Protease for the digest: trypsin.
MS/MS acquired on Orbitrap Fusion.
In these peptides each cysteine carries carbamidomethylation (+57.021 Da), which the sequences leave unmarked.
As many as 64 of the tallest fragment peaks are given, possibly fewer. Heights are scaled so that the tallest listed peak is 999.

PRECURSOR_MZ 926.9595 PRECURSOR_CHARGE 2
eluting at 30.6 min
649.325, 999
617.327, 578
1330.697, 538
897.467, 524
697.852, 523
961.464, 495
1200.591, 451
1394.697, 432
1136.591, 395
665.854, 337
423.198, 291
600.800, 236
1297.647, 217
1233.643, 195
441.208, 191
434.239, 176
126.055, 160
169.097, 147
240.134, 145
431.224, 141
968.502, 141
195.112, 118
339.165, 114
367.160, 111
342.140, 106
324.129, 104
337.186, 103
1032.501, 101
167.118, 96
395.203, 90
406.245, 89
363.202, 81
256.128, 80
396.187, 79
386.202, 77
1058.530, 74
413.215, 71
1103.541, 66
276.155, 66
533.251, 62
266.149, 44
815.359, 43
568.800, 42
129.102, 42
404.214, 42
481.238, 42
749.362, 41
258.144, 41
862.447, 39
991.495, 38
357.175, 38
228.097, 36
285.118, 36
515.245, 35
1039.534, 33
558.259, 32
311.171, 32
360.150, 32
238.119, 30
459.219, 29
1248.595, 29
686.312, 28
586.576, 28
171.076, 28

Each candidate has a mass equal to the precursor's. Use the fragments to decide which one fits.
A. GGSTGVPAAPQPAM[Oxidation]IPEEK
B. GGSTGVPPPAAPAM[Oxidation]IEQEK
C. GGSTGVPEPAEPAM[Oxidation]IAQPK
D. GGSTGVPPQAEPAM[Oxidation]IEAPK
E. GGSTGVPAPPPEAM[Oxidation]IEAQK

Option B. Series b and y, matched ions: 8 for A, 14 for B, 6 for C, 8 for D and 7 for E.

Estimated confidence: 99%
Peak assignments: 129.10 = y(1)-H2O | 167.12 = int. PP-CO | 169.10 = int. PA | 195.11 = int. PP | 240.13 = int. PAA | 258.14 = y(2)-H2O | 266.15 = int. PPA | 276.16 = y(2) | 285.12 = b(4)-H2O | 311.17 = int. AAPA | 337.19 = int. PPAA | 342.14 = b(5)-H2O | 360.15 = b(5) | 363.20 = int. PPPA | 386.20 = y(3)-H2O | 404.21 = y(3) | 431.22 = a(6) | 434.24 = int. PPPAA | 441.21 = b(6)-H2O | 459.22 = b(6) | 515.25 = y(4)-H2O | 533.25 = y(4) | 558.26 = int. PAM[Oxidation]IE | 568.80 = y(11)-CH4SO++ | 600.80 = y(11)++ | 617.33 = y(12)-CH4SO++ | 649.33 = y(12)++ | 665.85 = y(13)-CH4SO++ | 686.31 = int. PAM[Oxidation]IEQ | 697.85 = y(13)++ | 897.47 = y(8)-CH4SO | 961.46 = y(8) | 968.50 = y(9)-CH4SO | 1032.50 = y(9) | 1039.53 = y(10)-CH4SO | 1103.54 = y(10) | 1136.59 = y(11)-CH4SO | 1200.59 = y(11) | 1233.64 = y(12)-CH4SO | 1297.65 = y(12) | 1330.70 = y(13)-CH4SO | 1394.70 = y(13)